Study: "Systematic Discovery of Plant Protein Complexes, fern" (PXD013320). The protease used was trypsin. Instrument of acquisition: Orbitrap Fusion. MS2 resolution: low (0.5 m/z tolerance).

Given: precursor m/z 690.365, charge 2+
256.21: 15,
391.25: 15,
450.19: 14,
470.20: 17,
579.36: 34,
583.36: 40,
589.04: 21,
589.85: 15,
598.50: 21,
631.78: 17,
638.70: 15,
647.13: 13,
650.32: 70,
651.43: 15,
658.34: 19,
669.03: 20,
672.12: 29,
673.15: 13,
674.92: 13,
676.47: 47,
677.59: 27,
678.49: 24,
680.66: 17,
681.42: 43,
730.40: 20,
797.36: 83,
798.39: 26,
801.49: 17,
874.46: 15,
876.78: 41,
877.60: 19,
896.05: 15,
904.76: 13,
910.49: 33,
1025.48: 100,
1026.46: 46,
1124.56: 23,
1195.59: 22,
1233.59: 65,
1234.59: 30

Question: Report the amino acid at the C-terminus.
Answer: Lysine, K.

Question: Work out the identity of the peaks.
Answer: {"b3": 256.21, "y4": 450.19, "b5": 470.20, "y5": 579.36, "b6": 583.36, "y11++": 598.50, "y6": 650.32, "y6 isotope": 651.43, "parent-H2O++": 681.42, "b7": 730.40, "y7": 797.36, "y7 isotope": 798.39, "b8": 801.49, "y8": 910.49, "y9": 1025.48, "y9 isotope": 1026.46, "y10": 1124.56, "y11": 1195.59, "b12": 1233.59, "b12 isotope": 1234.59}

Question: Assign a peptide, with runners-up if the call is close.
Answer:
1. LAAVDLFAEM[Oxidation]GVK [99%]

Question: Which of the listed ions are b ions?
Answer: b3, b5, b6, b7, b8 and b12.

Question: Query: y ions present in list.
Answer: y4, y5, y6, y7, y8, y9, y10 and y11.

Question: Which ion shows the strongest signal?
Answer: For m/z 1025.48, the assignment is y9: the last 9 residues (DLFAEMGVK), charge 1+.